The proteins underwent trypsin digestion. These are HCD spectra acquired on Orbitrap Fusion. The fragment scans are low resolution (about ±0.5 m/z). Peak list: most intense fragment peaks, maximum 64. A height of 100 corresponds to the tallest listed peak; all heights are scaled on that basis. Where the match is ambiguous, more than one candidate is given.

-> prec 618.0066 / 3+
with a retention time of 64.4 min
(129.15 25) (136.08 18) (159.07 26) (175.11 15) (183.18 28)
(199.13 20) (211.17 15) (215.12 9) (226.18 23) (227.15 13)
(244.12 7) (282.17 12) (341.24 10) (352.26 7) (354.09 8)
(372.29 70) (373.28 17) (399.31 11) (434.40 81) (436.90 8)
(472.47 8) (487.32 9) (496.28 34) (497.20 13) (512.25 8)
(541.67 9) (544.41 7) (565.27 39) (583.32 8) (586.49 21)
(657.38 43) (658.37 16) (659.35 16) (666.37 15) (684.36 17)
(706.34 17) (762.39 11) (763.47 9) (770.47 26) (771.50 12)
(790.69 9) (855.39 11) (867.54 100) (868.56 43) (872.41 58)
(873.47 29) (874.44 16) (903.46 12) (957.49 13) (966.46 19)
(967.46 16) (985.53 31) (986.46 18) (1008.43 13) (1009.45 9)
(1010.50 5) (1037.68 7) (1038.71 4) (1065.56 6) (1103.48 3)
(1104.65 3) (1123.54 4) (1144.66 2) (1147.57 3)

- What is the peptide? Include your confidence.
  - APM[Oxidation]GPLTMGLPLAVDPKK - fairly confident, 95%

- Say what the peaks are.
  129.15 = y1-H2O; 244.12 = y4 2+; 372.29 = y3; 373.28 = y3 M+1; 434.40 = y8 2+; 436.90 = b9 2+; 487.32 = y4; 541.67 = b11 2+; 565.27 = b6-H2O; 583.32 = b6; 586.49 = y5; 657.38 = y6; 658.37 = y6 M+1; 666.37 = b7-H2O; 684.36 = b7; 770.47 = y7; 771.50 = y7 M+1; 867.54 = y8; 868.56 = y8 M+1; 872.41 = b9; 873.47 = b9 M+1; 985.53 = b10; 986.46 = b10 M+1; 1037.68 = y10; 1038.71 = y10 M+1

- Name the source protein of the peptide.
  Nuclear receptor corepressor 2 (Ncor2, Q9WU42), residues 1149 to 1166.

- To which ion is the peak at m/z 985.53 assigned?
  Identity of m/z 985.53: b10 - the first 10 residues (APMGPLTMGL), charge 1+.